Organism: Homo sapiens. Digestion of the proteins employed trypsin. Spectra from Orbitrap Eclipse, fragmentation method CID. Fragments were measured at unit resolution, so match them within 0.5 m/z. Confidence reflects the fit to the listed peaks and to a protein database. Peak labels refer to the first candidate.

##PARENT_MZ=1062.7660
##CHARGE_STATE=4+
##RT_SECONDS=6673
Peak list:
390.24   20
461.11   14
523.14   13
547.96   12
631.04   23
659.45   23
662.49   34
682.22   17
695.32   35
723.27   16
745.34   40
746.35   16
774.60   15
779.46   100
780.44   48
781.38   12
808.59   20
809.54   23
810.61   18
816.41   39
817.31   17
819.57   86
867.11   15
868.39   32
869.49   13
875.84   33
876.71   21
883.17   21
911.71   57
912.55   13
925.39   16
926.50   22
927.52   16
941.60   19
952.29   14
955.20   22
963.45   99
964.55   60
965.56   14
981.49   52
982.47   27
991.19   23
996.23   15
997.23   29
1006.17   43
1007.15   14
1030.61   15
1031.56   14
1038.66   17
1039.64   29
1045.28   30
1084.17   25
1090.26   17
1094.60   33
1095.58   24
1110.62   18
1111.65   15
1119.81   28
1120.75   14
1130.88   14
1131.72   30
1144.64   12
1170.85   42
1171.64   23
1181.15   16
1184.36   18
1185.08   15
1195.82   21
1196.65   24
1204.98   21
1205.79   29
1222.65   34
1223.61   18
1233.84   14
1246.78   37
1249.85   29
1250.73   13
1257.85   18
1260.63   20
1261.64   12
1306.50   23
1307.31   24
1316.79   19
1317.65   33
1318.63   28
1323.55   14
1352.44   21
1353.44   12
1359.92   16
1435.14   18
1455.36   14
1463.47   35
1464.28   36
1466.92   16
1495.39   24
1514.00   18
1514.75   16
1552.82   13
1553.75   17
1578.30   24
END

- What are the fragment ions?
  461.11: y4 | 745.34: y7 | 816.41: y8 | 963.45: y9 | 1260.63: y12 | 1317.65: y13 | 659.45: y13++ | 809.54: y16++ | 883.17: y17++ | 911.71: y18++ | 955.20: y19++ | 1119.81: y22++ | 1184.36: y23++ | 1249.85: y24++ | 1435.14: y27++ | 1463.47: y28++ | 1514.00: y29++ | 868.39: b5 | 981.49: b6 | 1094.60: b7 | 1222.65: b8 | 819.57: b12++ | 1170.85: b18++ | 1307.31: b21-H2O++ | 746.35: y7 isotope | 817.31: y8 isotope | 869.49: b5 isotope | 964.55: y9 isotope | 982.47: b6 isotope | 1095.58: b7 isotope | 1223.61: b8 isotope | 1261.64: y12 isotope | 1318.63: y13 isotope

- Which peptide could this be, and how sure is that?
  1. (+304.21)-EDSTMILQTGQEIMELDTSGFATQGPTVFAGNIGDNR [99%]